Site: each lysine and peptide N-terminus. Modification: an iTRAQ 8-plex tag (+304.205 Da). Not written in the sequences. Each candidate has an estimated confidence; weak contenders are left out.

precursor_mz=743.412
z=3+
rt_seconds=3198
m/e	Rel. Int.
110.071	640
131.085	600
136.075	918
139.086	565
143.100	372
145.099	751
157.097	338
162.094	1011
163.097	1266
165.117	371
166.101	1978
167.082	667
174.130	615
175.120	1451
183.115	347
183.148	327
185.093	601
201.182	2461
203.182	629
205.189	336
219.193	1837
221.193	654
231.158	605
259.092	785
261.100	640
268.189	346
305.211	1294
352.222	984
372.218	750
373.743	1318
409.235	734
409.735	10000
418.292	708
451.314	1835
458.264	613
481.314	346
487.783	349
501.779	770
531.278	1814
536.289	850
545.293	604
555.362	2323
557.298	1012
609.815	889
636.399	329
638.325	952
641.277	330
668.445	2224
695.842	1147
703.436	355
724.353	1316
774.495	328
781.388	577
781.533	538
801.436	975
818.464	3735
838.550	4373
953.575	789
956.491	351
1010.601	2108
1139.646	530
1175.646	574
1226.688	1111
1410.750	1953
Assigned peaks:
175.120,y1
555.362,y5
668.445,y6
781.533,y7
838.550,y8
953.575,y9
1010.601,y10
1139.646,y11
1226.688,y12
1410.750,y14
231.158,b1²⁺
703.436,b3
352.222,b3²⁺
818.464,b4
409.735,b4²⁺
458.264,b5²⁺
501.779,b6²⁺
545.293,b7²⁺
609.815,b8²⁺
638.325,b9²⁺
695.842,b10²⁺
724.353,b11²⁺
481.314,y4-NH3
801.436,b4-NH3
536.289,b7-H2O²⁺
157.097,internal-PS-CO
167.082,internal-PS-H2O
185.093,internal-PS
305.211,whole tag
Peptide call: RLEDPSSEGDGILGPIIR
Estimated probability: 99%
Mods: only the fixed ones
Elemental formula: C89[13C]7H162N27[15N]O32
Calculated monoisotopic mass: 2227.2115 Da
Cleavages seen: 13 of 17
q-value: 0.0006
Measured neutral mass: 2227.214 Da

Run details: The sample comes from Bos taurus. Conditions of this sample: material: serum; extract: abundant protein depletion (ProteoMiner), tryptic peptides. Cleavage enzyme: trypsin. Precursors were fragmented using HCD; instrument: LTQ Orbitrap.